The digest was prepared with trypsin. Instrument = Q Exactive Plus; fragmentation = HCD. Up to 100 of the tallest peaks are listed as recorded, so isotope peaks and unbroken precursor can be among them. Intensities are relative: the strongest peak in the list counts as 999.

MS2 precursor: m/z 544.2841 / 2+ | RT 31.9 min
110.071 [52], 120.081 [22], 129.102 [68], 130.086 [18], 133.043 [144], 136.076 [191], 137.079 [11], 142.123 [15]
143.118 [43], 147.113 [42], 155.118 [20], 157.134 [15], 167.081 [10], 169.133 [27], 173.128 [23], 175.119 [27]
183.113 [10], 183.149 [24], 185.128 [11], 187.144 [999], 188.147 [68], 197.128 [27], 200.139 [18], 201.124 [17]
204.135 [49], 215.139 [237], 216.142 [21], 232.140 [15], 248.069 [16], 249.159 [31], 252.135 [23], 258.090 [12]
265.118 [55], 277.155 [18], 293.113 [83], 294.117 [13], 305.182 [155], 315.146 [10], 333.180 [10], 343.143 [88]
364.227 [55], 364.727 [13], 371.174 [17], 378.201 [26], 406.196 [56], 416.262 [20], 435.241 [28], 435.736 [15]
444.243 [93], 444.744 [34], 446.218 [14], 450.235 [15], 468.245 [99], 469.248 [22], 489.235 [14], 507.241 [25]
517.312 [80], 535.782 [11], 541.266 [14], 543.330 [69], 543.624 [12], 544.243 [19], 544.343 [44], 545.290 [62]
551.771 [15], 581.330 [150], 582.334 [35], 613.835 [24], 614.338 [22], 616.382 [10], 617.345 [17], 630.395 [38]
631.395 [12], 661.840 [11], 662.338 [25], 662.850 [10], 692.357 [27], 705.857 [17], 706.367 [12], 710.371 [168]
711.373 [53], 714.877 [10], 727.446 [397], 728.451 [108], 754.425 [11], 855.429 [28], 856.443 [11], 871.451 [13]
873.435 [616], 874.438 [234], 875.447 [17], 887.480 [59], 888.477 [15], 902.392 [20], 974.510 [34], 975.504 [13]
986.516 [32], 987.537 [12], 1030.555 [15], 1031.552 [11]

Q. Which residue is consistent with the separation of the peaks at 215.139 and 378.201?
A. The interval measures 163.062 and matches tyrosine (Y), residue mass 163.063.

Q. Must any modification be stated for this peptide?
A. Modifications to report: none.

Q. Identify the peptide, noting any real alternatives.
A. TLYELYTGK (confidence 99%)

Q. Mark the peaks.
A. 147.113 y1 | 204.135 y2 | 305.182 y3 | 468.245 y4 | 581.330 y5 | 710.371 y6 | 873.435 y7 | 986.516 y8 | 215.139 b2 | 378.201 b3 | 507.241 b4 | 129.102 y1-H2O | 130.086 y1-NH3 | 450.235 y4-H2O | 692.357 y6-H2O | 855.429 y7-H2O | 197.128 b2-H2O | 489.235 b4-H2O | 187.144 a2 | 249.159 int LY-CO | 265.118 int YT | 277.155 int LY | 293.113 int YE | 406.196 int LYE | 136.076 imm(Y) | 137.079 imm(Y) iso1 | 188.147 a2 iso1 | 216.142 b2 iso1 | 294.117 int YE iso1 | 469.248 y4 iso1 | 582.334 y5 iso1 | 711.373 y6 iso1 | 874.438 y7 iso1 | 875.447 y7 iso2